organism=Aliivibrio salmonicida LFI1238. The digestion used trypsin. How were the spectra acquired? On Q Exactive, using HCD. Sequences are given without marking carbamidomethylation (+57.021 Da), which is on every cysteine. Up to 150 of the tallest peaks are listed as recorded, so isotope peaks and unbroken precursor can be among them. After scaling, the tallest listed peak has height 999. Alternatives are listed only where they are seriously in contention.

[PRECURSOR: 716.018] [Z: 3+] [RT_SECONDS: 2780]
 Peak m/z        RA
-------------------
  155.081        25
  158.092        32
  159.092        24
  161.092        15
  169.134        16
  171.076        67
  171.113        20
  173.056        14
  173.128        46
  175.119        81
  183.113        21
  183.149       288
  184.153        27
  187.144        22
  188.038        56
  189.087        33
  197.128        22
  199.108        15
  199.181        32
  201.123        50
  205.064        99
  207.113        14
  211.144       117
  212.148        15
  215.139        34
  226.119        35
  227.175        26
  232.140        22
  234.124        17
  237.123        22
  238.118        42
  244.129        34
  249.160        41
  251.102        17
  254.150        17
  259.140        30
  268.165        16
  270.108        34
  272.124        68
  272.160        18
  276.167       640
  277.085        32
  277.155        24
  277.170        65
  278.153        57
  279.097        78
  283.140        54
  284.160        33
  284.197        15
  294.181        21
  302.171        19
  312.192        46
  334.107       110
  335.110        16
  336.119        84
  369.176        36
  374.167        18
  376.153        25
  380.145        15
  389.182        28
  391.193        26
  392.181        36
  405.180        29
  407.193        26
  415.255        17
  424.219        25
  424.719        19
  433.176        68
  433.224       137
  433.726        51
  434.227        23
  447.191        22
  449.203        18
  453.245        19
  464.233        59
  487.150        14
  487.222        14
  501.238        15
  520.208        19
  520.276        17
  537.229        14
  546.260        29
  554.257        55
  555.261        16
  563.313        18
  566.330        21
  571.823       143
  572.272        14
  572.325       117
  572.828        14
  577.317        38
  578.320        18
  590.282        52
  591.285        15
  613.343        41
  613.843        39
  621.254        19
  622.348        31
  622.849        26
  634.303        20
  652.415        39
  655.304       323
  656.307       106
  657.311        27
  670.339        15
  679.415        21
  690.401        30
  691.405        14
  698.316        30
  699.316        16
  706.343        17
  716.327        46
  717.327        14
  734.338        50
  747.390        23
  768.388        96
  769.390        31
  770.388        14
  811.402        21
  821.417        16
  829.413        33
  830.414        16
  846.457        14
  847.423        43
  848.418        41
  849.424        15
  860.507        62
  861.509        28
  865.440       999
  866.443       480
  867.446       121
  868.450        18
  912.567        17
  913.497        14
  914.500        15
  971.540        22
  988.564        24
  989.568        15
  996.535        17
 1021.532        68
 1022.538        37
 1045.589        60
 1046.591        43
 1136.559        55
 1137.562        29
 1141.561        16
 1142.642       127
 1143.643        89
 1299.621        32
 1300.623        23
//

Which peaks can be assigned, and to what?
175.119 = y1 | 276.167 = y2 | 391.193 = y3 | 554.257 = y4 | 655.304 = y5 | 768.388 = y6 | 865.440 = y7 | 433.224 = y7^2+ | 1021.532 = y9 | 1136.559 = y10 | 1299.621 = y11 | 205.064 = b2 | 334.107 = b3 | 433.176 = b4 | 520.208 = b5 | 621.254 = b6 | 734.338 = b7 | 847.423 = b8 | 158.092 = y1-17 | 259.140 = y2-17 | 374.167 = y3-17 | 537.229 = y4-17 | 424.219 = y7-18^2+ | 270.108 = b3-64 | 369.176 = b4-64 | 670.339 = b7-64 | 829.413 = b8-18 | 405.180 = a4 | 706.343 = a7 | 161.092 = internal ST-28 | 169.134 = internal VP-28 | 171.076 = internal ST-18 | 173.056 = internal DG | 183.149 = internal PI-28 | 187.144 = internal TI-28 | 189.087 = internal ST | 197.128 = internal VP | 199.181 = internal IL-28 | 211.144 = internal PI | 215.139 = internal TI | 227.175 = internal IL | 249.160 = internal LY-28 | 251.102 = internal YD-28 | 254.150 = internal GVP | 272.124 = internal DGV | 277.085 = internal M(ox)E | 277.155 = internal LY | 279.097 = internal YD | 284.160 = internal STI-18 | 294.181 = internal PIT-18 | 302.171 = internal STI | 312.192 = internal PIT | 336.119 = internal YDG | 376.153 = internal M(ox)EV | 380.145 = internal TYD | 392.181 = internal LYD | 415.255 = internal STIL | 449.203 = internal LYDG | 590.282 = internal PITYD | 184.153 = internal PI-28 13C | 212.148 = internal PI 13C | 277.170 = y2 13C | 335.110 = b3 13C | 424.719 = y7-18^2+ 13C | 433.726 = y7^2+ 13C | 434.227 = y7^2+ 13C2 | 555.261 = y4 13C | 591.285 = internal PITYD 13C | 656.307 = y5 13C | 657.311 = y5 13C2 | 769.390 = y6 13C | 770.388 = y6 13C2 | 830.414 = b8-18 13C | 866.443 = y7 13C | 867.446 = y7 13C2 | 868.450 = y7 13C3 | 1022.538 = y9 13C | 1137.562 = y10 13C | 1300.623 = y11 13C

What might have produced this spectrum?
GM(ox)EVSTILYDGVPITYDTR
How sure: confident

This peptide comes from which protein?
TonB-dependent iron-siderophore receptor (VSAL_I0137, B6EP95), residues 118 to 136.

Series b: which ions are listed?
b2, b3, b4, b5, b6, b7 and b8.